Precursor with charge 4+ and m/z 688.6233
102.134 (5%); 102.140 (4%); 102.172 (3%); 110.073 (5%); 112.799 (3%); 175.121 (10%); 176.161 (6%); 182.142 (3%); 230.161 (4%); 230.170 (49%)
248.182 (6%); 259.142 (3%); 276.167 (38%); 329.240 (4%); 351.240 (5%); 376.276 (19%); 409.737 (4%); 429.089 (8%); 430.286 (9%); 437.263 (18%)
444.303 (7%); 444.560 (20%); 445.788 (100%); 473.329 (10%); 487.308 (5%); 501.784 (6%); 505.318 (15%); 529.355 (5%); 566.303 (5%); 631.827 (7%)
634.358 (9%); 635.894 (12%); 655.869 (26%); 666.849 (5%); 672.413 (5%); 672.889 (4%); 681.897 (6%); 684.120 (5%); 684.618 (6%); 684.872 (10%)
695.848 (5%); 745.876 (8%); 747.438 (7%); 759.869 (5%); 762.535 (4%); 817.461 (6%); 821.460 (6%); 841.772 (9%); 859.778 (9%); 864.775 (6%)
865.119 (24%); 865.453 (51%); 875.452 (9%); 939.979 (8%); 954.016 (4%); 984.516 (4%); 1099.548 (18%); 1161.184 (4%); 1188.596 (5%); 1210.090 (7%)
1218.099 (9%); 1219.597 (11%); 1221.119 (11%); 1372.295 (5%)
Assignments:
- 230.170: intact tag
- 351.240: b2++
- 376.276: y1+
- 437.263: b4++
- 487.308: y2-H2O+
- 501.784: b5++
- 505.318: y2+
- 566.303: b6++
- 634.358: y3+
- 672.889: y7-H2O++
- 681.897: y7++
- 684.120: parent-H2O++++
- 747.438: y4+
- 759.869: b9++
- 875.452: y10++
- 939.979: y11++
- 1188.596: b14++
Possible sequences: {"(tmt)-NK(tmt)GDEEEEEEK(tmt)LEEK(tmt)": "99%"}
Formula: C106[13C]16H199N23[15N]4O43
Calculated mass: 2750.4633 Da
Precursor mass error: +0.3 ppm
Intensity explained: 25%
Observed mass: 2750.464 Da

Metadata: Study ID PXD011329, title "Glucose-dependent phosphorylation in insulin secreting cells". The biological source of the sample is Rattus norvegicus. Sample details: strain: INS-1E; material: cell lysate; medium: Krebs-Ringer bicarbonate HEPES buffer; multiplexed conditions: high glucose 16.7 mM and low glucose 2.5 mM at 5, 30 and 60 min. Protein cleavage by trypsin. For these measurements the instrument was LTQ Orbitrap Elite.